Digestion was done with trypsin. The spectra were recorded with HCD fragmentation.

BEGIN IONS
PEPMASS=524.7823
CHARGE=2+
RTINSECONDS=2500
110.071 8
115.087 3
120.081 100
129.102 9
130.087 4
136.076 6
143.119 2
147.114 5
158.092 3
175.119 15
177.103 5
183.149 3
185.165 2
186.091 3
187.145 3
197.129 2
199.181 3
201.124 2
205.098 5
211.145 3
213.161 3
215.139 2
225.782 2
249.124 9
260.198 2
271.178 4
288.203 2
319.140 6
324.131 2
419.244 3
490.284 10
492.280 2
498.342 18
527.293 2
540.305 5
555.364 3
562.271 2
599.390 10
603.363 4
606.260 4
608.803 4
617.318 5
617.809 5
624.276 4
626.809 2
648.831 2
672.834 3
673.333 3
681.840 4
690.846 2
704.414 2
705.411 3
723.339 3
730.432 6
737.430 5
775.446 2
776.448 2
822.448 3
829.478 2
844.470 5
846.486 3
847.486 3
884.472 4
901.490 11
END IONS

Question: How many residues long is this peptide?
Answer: The peptide is 9 residues long.

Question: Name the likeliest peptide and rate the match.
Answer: FGNMTPLLR
Confidence in the match: 0.99

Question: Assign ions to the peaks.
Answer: 120.081 = Imm-F, 158.092 = y1-NH3, 175.119 = y1, 177.103 = a2, 183.149 = int PL-CO, 205.098 = b2, 211.145 = int PL, 271.178 = y2-NH3, 288.203 = y2, 319.140 = b3, 498.342 = y4, 599.390 = y5, 730.432 = y6, 844.470 = y7, 884.472 = y8-NH3, 901.490 = y8
Probably mixed in: EGHAQTVAATLAMLR, charge 3, m/z 523.61; its peaks: 324.131 = b3, 419.244 = y3, 490.284 = y4, 603.363 = y5, 624.276 = b6, 704.414 = y6, 723.339 = b7, 846.486 = y8